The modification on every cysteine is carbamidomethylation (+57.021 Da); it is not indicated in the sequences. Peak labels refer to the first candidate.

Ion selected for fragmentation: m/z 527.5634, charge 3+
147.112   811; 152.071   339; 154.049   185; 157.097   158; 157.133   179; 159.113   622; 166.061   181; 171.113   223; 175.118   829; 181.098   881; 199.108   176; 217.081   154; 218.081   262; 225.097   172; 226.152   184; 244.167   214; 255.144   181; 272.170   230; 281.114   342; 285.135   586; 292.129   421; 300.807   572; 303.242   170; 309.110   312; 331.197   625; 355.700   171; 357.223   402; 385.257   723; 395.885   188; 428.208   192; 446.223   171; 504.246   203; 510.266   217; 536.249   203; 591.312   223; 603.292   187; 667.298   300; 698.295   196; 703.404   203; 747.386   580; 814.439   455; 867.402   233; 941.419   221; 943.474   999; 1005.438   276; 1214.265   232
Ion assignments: y1 = 175.12; y4 = 536.25; y5 = 667.30; y8 = 1005.44; b2 = 292.13; y3-CH4SO = 357.22; y5-CH4SO = 603.29; y8-CH4SO = 941.42
Sequence: YQFHSNHMDM(ox)VR (prob. 85%); else YQFHSNHM(ox)DMVR (prob. 5%)
Localization is not certain.
PTMs: oxidation on M10; Formula: C67H97N21O20S2; Calculated monoisotopic mass: 1579.6660 Da; Share of listed intensity explained: 18%; From protein: 5-formyltetrahydrofolate cyclo-ligase (Mthfs, A0ABK0LXC0); Protein positions: 83-94; Precursor neutral mass: 1579.668 Da

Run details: The biological material was derived from Rattus norvegicus. Sample conditions: strain: Sprague-Dawley; material: liver; treatment: disulfiram; dose: 100 mg/kg body weight; medium: standard diet; time: 12 weeks. Peptides were generated by digestion with trypsin. Acquired on Q Exactive with HCD.